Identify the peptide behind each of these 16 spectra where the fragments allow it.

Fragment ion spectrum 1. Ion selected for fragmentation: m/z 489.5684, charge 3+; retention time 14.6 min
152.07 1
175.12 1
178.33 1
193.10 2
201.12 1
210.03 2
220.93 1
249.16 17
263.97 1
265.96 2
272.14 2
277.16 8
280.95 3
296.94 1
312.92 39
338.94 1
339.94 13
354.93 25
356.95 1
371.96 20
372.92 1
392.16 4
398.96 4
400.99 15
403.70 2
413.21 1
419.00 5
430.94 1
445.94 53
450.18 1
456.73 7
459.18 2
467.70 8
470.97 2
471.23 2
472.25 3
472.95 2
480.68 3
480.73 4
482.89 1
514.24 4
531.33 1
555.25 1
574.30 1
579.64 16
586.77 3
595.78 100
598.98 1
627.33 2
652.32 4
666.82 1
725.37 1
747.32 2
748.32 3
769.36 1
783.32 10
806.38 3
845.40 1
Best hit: YIYDSGQQHVEK
Posterior probability: 0.90
Modified residues: none; Source protein: UDP-N-acetylmuramoyl-tripeptide--D-alanyl-D-alanine ligase (murF, A0A0H3JTH0); Location: 398-409
Matched peaks:
m/z 413.21: y7^2+
m/z 456.73: y8^2+
m/z 514.24: y9^2+
m/z 595.78: y10^2+
m/z 652.32: y11^2+
m/z 277.16: b2
m/z 555.25: b4
m/z 586.77: y10-H2O^2+
m/z 249.16: a2

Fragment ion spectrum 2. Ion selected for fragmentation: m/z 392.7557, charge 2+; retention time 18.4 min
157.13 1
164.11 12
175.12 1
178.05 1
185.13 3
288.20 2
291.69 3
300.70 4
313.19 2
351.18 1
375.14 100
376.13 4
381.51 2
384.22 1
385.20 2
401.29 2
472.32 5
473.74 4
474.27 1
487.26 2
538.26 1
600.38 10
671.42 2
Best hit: ALAQLLR
Posterior probability: 0.70
Other possibilities: ALQALLR (confidence 0.20)
Matched peaks, assuming the first:
m/z 175.12: y1
m/z 288.20: y2
m/z 401.29: y3
m/z 600.38: y5
m/z 300.70: y5^2+
m/z 185.13: b2
m/z 384.22: b4
m/z 157.13: a2

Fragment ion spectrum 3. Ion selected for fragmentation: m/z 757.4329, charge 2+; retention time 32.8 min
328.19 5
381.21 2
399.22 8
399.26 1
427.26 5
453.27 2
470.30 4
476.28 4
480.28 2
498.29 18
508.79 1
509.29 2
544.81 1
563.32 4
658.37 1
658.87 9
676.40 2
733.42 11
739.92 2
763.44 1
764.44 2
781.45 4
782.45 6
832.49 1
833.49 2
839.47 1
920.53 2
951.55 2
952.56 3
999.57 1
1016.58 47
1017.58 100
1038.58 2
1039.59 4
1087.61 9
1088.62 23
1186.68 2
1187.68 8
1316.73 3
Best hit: VVEVAPSVGLSSTLR
Posterior probability: 0.99
Modified residues: none
Matched peaks:
m/z 476.28: y4
m/z 563.32: y5
m/z 676.40: y6
m/z 733.42: y7
m/z 832.49: y8
m/z 1016.58: y10
m/z 508.79: y10^2+
m/z 1087.61: y11
m/z 1186.68: y12
m/z 658.37: y13^2+
m/z 328.19: b3
m/z 427.26: b4
m/z 498.29: b5
m/z 781.45: b8
m/z 951.55: b10
m/z 1038.58: b11
m/z 480.28: b5-H2O
m/z 763.44: b8-H2O
m/z 399.26: a4
m/z 470.30: a5
m/z 399.22: int(VEVA)

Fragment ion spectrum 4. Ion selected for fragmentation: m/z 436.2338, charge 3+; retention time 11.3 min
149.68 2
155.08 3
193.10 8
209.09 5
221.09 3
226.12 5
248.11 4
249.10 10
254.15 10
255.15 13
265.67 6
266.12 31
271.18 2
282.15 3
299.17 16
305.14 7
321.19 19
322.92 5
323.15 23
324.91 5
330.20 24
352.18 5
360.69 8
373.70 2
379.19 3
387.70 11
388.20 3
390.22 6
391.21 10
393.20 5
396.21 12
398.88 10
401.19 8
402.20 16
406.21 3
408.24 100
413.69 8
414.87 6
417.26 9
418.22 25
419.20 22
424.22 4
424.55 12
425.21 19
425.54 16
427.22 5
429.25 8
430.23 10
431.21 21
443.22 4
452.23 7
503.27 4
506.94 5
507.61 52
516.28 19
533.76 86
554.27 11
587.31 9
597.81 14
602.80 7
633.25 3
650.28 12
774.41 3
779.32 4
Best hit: GLHVANQASPNAK
Posterior probability: 0.90
Modified residues: none
Matched peaks:
m/z 429.25: y4
m/z 516.28: y5
m/z 587.31: y6
m/z 360.69: b7^2+
m/z 396.21: b8^2+
m/z 406.21: y8-H2O^2+
m/z 352.18: b7-NH3^2+
m/z 431.21: b9-NH3^2+
m/z 430.23: parent-H2O^3+

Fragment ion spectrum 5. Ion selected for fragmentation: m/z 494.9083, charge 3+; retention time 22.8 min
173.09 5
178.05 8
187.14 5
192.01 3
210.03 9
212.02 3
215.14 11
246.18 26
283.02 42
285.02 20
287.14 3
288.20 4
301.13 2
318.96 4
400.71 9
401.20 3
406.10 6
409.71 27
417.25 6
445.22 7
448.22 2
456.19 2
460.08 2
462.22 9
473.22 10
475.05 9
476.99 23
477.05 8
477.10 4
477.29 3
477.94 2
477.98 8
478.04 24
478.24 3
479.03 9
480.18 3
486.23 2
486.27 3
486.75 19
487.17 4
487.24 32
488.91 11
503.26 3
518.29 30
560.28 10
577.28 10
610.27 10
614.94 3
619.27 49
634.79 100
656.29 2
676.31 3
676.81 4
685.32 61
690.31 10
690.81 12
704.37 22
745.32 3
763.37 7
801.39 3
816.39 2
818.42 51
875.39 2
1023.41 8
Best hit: ITDYYLDHTDVK
Posterior probability: 0.90
Modified residues: none; Source protein: ATP-dependent Clp protease ATP-binding subunit ClpL (clpL, Q99R88); Location: 674-685
Matched peaks:
m/z 246.18: y2
m/z 577.28: y9^2+
m/z 634.79: y10^2+
m/z 685.32: y11^2+
m/z 215.14: b2
m/z 656.29: b5
m/z 619.27: b10^2+
m/z 676.31: y11-H2O^2+
m/z 610.27: b10-H2O^2+
m/z 187.14: a2
m/z 488.91: parent-H2O^3+
m/z 676.81: y11-H2O^2+ 13C

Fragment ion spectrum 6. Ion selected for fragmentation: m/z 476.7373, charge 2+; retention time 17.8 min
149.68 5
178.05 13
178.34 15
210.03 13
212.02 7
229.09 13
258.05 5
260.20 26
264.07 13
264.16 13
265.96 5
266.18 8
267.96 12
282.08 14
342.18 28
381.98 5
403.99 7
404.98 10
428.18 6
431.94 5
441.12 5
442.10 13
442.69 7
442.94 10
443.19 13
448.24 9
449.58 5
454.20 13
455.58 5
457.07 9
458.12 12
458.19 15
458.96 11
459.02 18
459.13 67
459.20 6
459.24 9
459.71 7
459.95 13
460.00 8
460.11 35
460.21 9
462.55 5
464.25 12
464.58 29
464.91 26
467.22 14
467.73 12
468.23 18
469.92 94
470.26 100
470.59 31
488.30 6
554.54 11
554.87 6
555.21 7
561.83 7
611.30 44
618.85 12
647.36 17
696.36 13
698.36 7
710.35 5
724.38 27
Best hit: NNIYIC(+57.02)R
Posterior probability: 0.85
Modified residues: carbamidomethylation on C6; Source protein: Probable cell division protein WhiA (whiA, Q7A2U9); Location: 82-88
Matched peaks:
m/z 448.24: y3
m/z 611.30: y4
m/z 724.38: y5
m/z 229.09: b2
m/z 342.18: b3
m/z 467.73: parent-H2O^2+
m/z 468.23: parent-NH3^2+

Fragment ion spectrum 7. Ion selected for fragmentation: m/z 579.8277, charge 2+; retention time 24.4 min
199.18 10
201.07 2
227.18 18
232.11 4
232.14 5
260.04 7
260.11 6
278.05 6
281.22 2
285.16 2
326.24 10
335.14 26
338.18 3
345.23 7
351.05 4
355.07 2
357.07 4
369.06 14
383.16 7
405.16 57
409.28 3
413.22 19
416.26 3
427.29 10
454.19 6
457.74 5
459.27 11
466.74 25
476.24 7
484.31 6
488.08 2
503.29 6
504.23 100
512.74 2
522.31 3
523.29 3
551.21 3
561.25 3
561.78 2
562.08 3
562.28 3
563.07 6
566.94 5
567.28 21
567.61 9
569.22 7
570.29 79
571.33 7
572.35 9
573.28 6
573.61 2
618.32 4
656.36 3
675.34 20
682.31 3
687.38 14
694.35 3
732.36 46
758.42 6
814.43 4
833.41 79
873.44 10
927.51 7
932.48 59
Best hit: ILVTGGDSAIGR
Posterior probability: 0.99
Modified residues: none; Source protein: NAD(P)-dependent dehydrogenase (CV021_13010, A0A7Z1SB85); Location: 51-62
Matched peaks:
m/z 232.14: y2
m/z 345.23: y3
m/z 416.26: y4
m/z 503.29: y5
m/z 618.32: y6
m/z 675.34: y7
m/z 732.36: y8
m/z 833.41: y9
m/z 932.48: y10
m/z 466.74: y10^2+
m/z 523.29: y11^2+
m/z 227.18: b2
m/z 326.24: b3
m/z 427.29: b4
m/z 484.31: b5
m/z 656.36: b7
m/z 814.43: b9
m/z 927.51: b10
m/z 457.74: y10-H2O^2+
m/z 409.28: b4-H2O
m/z 199.18: a2

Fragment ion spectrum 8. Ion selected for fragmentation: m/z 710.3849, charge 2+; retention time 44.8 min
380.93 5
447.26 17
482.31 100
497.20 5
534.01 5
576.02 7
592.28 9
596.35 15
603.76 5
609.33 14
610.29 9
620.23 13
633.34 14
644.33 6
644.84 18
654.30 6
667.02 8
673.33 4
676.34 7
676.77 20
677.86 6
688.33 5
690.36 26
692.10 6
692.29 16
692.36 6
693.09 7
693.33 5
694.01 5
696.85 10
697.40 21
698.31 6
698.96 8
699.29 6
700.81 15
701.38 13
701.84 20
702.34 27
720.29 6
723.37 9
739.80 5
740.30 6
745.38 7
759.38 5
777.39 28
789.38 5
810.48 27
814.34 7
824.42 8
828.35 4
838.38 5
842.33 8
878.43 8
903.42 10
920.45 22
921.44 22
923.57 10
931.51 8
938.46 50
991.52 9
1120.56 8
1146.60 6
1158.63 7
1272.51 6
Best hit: SFDFILTNPPIR
Posterior probability: 0.90
Modified residues: none
Matched peaks:
m/z 482.31: y4
m/z 596.35: y5
m/z 697.40: y6
m/z 810.48: y7
m/z 923.57: y8
m/z 497.20: b4
m/z 610.29: b5
m/z 723.37: b6
m/z 824.42: b7
m/z 938.46: b8
m/z 592.28: b5-H2O
m/z 920.45: b8-H2O
m/z 921.44: b8-NH3
m/z 701.38: parent-H2O^2+

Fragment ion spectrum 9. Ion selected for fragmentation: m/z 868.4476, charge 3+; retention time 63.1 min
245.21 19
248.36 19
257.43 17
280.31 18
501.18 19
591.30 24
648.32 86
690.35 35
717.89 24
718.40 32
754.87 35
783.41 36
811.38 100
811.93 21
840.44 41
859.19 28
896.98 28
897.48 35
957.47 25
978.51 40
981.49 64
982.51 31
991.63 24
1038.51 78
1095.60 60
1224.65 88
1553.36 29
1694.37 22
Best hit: LGNEVLENLIEPLMGGIYGTDIDK
Posterior probability: 0.90
Modified residues: none
Matched peaks:
m/z 591.30: y5
m/z 648.32: y6
m/z 811.38: y7
m/z 981.49: y9
m/z 1038.51: y10
m/z 690.35: y13^2+
m/z 754.87: y14^2+
m/z 982.51: b9
m/z 1095.60: b10
m/z 1224.65: b11

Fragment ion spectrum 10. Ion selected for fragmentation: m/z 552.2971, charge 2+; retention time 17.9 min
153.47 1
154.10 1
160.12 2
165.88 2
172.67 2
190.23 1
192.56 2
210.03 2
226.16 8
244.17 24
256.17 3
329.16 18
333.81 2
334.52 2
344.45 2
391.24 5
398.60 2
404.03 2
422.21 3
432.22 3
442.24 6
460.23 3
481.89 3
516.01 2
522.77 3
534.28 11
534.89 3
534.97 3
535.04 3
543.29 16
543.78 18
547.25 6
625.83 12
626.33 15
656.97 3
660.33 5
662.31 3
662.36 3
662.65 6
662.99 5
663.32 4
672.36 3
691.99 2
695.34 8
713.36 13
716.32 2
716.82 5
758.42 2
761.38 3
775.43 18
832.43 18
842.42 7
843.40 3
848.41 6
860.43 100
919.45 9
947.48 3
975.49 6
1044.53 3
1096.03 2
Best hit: RGDLPSSFPK
Posterior probability: 0.99
Modified residues: none
Matched peaks:
m/z 244.17: y2
m/z 391.24: y3
m/z 775.43: y7
m/z 947.48: y9
m/z 329.16: b3
m/z 442.24: b4
m/z 626.33: b6
m/z 713.36: b7
m/z 860.43: b8
m/z 226.16: y2-H2O
m/z 695.34: b7-H2O
m/z 842.42: b8-H2O
m/z 843.40: b8-NH3
m/z 832.43: a8
m/z 543.29: parent-H2O^2+
m/z 543.78: parent-NH3^2+

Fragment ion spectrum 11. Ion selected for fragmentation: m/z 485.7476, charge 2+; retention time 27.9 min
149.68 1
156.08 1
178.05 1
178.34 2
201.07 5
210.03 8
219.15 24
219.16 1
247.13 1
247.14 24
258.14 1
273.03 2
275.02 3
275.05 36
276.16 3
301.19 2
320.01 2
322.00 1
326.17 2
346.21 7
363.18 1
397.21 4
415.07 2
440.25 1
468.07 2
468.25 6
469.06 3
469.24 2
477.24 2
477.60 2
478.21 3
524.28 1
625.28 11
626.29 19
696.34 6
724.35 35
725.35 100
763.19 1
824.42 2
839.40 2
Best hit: FVVFSDEK
Posterior probability: 0.99
Modified residues: none; Source protein: Translation initiation factor IF-2 (infB, P65133); Location: 459-466
Matched peaks:
m/z 276.16: y2
m/z 478.21: y4
m/z 625.28: y5
m/z 724.35: y6
m/z 247.14: b2
m/z 346.21: b3
m/z 258.14: y2-H2O
m/z 219.15: a2

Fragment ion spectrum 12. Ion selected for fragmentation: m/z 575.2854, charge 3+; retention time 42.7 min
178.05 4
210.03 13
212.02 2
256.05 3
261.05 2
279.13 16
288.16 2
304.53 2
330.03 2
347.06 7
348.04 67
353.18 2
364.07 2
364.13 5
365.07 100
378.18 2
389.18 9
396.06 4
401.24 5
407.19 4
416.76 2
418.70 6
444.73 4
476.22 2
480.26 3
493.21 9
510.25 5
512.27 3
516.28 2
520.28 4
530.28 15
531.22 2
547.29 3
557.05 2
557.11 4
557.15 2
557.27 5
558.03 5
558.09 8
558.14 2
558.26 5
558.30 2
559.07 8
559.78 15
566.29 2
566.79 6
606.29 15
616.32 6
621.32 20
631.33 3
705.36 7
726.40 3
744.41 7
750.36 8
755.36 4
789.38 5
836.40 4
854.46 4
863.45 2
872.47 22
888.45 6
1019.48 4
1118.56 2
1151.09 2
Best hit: TLMAVDSAVMVIDC(+57.02)AK
Posterior probability: 0.90
Modified residues: carbamidomethylation on C14; Source protein: Peptide chain release factor 3 (prfC, Q99V72); Location: 99-114
Matched peaks:
m/z 378.18: y3
m/z 493.21: y4
m/z 606.29: y5
m/z 705.36: y6
m/z 353.18: y6^2+
m/z 836.40: y7
m/z 418.70: y7^2+
m/z 755.36: y14^2+
m/z 516.28: b5
m/z 789.38: b8
m/z 888.45: b9
m/z 1019.48: b10
m/z 1118.56: b11

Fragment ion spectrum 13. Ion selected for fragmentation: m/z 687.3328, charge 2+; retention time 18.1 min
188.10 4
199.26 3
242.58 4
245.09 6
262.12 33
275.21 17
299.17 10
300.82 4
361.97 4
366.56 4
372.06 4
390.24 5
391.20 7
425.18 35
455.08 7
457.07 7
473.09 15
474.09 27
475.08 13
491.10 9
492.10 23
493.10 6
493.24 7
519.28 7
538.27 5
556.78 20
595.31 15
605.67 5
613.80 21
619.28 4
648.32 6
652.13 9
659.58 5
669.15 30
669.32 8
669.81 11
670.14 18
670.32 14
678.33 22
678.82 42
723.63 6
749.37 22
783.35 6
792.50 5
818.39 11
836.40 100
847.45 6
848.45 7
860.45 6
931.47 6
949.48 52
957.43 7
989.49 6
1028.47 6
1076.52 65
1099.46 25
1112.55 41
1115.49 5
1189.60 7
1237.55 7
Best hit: FNYLSTEEDKK
Posterior probability: 0.99
Modified residues: none; Source protein: Oxygen-dependent choline dehydrogenase (betA, P60336); Location: 414-424
Matched peaks:
m/z 275.21: y2
m/z 390.24: y3
m/z 519.28: y4
m/z 648.32: y5
m/z 749.37: y6
m/z 836.40: y7
m/z 949.48: y8
m/z 1112.55: y9
m/z 556.78: y9^2+
m/z 613.80: y10^2+
m/z 262.12: b2
m/z 425.18: b3
m/z 538.27: b4
m/z 1099.46: b9
m/z 818.39: y7-H2O
m/z 931.47: y8-H2O
m/z 245.09: b2-NH3
m/z 678.33: parent-H2O^2+
m/z 678.82: parent-NH3^2+
m/z 391.20: int(NYL)

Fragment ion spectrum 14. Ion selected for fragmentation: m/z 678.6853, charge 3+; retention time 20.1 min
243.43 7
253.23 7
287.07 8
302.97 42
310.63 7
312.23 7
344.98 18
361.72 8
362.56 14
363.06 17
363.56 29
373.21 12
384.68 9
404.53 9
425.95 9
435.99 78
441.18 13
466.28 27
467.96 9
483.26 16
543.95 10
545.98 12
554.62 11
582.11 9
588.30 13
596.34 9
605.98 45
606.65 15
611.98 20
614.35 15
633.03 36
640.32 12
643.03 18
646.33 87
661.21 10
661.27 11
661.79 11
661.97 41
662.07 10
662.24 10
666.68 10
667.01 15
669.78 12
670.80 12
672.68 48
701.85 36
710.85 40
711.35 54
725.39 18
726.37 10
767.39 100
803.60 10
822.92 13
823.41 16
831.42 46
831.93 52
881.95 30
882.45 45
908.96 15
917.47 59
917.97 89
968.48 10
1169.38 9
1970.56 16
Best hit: VTATQIEPAQHYTQPPPR
Posterior probability: 0.90
Modified residues: none
Matched peaks:
m/z 466.28: y4
m/z 646.33: y11^2+
m/z 710.85: y12^2+
m/z 767.39: y13^2+
m/z 831.42: y14^2+
m/z 588.30: y15^3+
m/z 917.47: y16^2+
m/z 611.98: y16^3+
m/z 373.21: b4
m/z 614.35: b6
m/z 881.95: b16^2+
m/z 701.85: y12-H2O^2+
m/z 822.92: y14-NH3^2+
m/z 908.96: y16-NH3^2+
m/z 483.26: b5-H2O
m/z 596.34: b6-H2O
m/z 725.39: b7-H2O
m/z 726.37: b7-NH3
m/z 672.68: parent-H2O^3+
m/z 711.35: y12^2+ 13C
m/z 823.41: y14-NH3^2+ 13C
m/z 831.93: y14^2+ 13C
m/z 882.45: b16^2+ 13C
m/z 917.97: y16^2+ 13C

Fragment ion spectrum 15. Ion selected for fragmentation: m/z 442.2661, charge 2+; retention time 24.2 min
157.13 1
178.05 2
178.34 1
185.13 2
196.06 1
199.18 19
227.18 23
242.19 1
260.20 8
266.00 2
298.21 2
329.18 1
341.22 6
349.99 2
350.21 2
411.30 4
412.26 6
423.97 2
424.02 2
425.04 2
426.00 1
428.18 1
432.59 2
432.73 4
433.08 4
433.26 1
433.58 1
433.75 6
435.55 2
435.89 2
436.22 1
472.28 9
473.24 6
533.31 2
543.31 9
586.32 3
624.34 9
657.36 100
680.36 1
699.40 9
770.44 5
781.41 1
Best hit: ILNAPDLK
Posterior probability: 0.99
Modified residues: none
Matched peaks:
m/z 260.20: y2
m/z 472.28: y4
m/z 543.31: y5
m/z 657.36: y6
m/z 329.18: y6^2+
m/z 770.44: y7
m/z 227.18: b2
m/z 341.22: b3
m/z 412.26: b4
m/z 624.34: b6
m/z 242.19: y2-H2O
m/z 199.18: a2
m/z 433.26: parent-H2O^2+
m/z 433.75: parent-NH3^2+

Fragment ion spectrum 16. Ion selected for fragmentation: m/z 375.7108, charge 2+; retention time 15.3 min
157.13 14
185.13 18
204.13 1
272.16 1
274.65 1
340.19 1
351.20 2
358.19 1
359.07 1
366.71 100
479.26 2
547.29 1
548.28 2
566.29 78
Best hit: ALSQFGK
Posterior probability: 0.99
Modified residues: none; Source protein: Aconitate hydratase A (acnA, P63433); Location: 66-72
Matched peaks:
m/z 204.13: y2
m/z 351.20: y3
m/z 479.26: y4
m/z 566.29: y5
m/z 340.19: y6^2+
m/z 185.13: b2
m/z 272.16: b3
m/z 547.29: b5
m/z 548.28: y5-H2O
m/z 274.65: y5-H2O^2+
m/z 157.13: a2
m/z 366.71: parent-H2O^2+

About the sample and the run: The sample originates from Staphylococcus aureus. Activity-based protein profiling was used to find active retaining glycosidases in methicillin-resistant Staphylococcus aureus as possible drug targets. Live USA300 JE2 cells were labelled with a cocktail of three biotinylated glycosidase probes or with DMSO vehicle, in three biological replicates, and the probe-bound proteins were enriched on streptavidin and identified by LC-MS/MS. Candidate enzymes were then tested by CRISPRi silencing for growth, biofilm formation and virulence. The proteins had been digested by trypsin. MS instrument: LTQ Orbitrap | fragmentation: CID.